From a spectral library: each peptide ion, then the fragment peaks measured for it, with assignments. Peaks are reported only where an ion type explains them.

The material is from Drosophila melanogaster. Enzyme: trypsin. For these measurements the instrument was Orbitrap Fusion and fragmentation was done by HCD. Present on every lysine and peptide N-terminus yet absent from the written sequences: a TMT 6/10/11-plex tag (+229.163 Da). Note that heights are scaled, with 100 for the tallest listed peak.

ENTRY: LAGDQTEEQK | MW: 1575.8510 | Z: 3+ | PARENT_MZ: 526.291
#m/z;intensity;Ion
230.1701;97.7;cleaved tag
343.2540;25.4;b_1
376.2754;98.6;y_1
414.2911;40.2;b_2
471.3126;29.5;b_3
487.3076;28.1;y_2-NH3
504.3342;50.6;y_2
586.3398;100.0;b_4
615.3668;15.4;y_3-H2O
633.3770;49.7;y_3
714.3987;40.4;b_5
762.4194;17.6;y_4
797.4359;16.1;b_6-H2O
815.4464;12.8;b_6
Estimated probability: 99%

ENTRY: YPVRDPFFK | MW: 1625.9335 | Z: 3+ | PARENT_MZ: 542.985
#m/z;intensity;Ion
120.0808;13.1;immonium F
230.1700;100.0;cleaved tag
365.2382;23.3;a_1
373.2310;15.7;b_4++
376.2752;53.8;y_1
393.2331;64.2;b_1
430.7445;82.0;b_5++
468.2563;7.7;internal-PVRD
523.3438;58.3;y_2
589.3542;19.8;b_3
617.8604;19.1;y_8++
670.4124;25.5;y_3
767.4646;78.8;y_4
843.4561;36.0;b_5-NH3
882.4922;8.4;y_5
Estimated probability: 99%